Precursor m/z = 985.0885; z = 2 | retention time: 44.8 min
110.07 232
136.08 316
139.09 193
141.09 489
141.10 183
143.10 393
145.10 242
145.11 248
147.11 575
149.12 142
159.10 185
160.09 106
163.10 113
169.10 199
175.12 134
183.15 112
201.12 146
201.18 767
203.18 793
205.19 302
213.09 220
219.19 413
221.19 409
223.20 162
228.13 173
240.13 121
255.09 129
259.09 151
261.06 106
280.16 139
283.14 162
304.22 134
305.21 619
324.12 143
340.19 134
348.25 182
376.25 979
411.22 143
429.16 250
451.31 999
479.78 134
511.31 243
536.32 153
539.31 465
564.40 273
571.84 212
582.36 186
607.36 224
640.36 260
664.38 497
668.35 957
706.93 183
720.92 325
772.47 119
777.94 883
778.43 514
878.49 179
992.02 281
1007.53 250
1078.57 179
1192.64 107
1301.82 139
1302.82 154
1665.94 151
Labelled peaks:
451.31	y1+
376.25	b1+
668.35	b3+
305.21	whole tag
539.31	b2+
136.08	immonium Y
564.40	y2+
640.36	a3+
1007.53	b6+
511.31	a2+
706.93	y10-H2O++
348.25	a1+
1078.57	b7+
878.49	b5+
1302.82	y9+ isotope
411.22	internal PLEA
1301.82	y9+
340.19	internal EPL
Peptide: [+304.2054]-AYEPLEALTLLK[+304.2054]
Est. probability: 0.99
Modifications: an iTRAQ 8-plex tag on the N-terminus and an iTRAQ 8-plex tag on K12; Cleavages seen: 8 of 11; Protein's organism: Microcystis aeruginosa; Precursor neutral mass: 1968.162 Da; Order not fixed by the main ion series: P4-L5, L8-L10

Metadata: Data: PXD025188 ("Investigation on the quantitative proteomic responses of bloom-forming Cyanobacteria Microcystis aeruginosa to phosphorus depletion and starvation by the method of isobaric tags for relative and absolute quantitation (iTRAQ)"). The sample originates from Microcystis aeruginosa. Recorded for this sample: strain: FACHB-905; material: cells; medium: BG-11 with varied phosphorus; time: 7 days; mixed conditions: phosphorus 5.4 mg/L (2 replicates), 0.054 mg/L (3 replicates), 0 mg/L (3 replicates); fraction: SCX fraction 9. Protein digestion was performed with trypsin. Run on Q Exactive HF, fragmented with HCD.